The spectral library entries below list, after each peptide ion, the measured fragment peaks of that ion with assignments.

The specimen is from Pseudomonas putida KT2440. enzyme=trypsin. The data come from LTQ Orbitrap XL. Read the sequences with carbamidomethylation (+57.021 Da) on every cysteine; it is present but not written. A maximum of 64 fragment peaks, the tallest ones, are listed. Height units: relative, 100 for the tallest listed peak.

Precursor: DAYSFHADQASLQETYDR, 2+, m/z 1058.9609
175.1181 36 y1
419.1546 12 b4-18
554.2530 12 y4
693.3016 6
721.2914 49 b6
767.3445 57 y13(2+)
792.3292 22 b7
884.3935 14 y15(2+)
907.3571 13 b8
1011.4701 29 y8
1049.9642 20 precursor-18(2+)
1050.4584 39 precursor-17(2+)
1050.9449 14
1082.5154 21 y9
1210.5734 24 y10
1325.5865 64 y11
1396.6332 100 y12
1533.6859 46 y13
Confidence: 99%

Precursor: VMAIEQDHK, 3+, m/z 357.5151
84.0448 8 immonium E-18
84.0811 34 immonium K-17
86.0968 100 immonium L/I
104.0530 35 immonium M
110.0713 32 immonium H
120.0810 13
129.1023 39 y1-18
130.0853 8 y1-17
131.0813 30
147.1127 15 y1
155.1175 70
157.1332 69 internal-AI-28
173.1283 17
175.0895 23 internal-MA-28
175.1179 8
185.1272 8 internal-AI
201.1226 12
203.0840 18 internal-MA
203.1209 46 a2
284.1721 23 y2
385.1944 3 y6(2+)
656.2967 45 y5
769.3830 12 y6
Confidence: 98%

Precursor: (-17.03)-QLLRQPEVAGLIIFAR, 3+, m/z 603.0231
129.1030 22
136.0757 7
175.1187 39 y1
178.0527 27
199.1801 29
200.1391 95
228.1349 40 internal-VAG
393.2270 35 y3
506.3078 100 y4
555.3250 26
556.3193 22
619.3904 59 y5
622.3703 49 b5
740.3921 32
789.4981 79 y7
848.4621 69 b7
852.5112 5
860.5379 33 y8
947.5313 22 b8
1075.5844 44 b10
1109.6610 12
1188.6747 22 b11
Confidence: 85%
Also possible: (-17.03)-QLLRQPEVAGLILFAR - 10%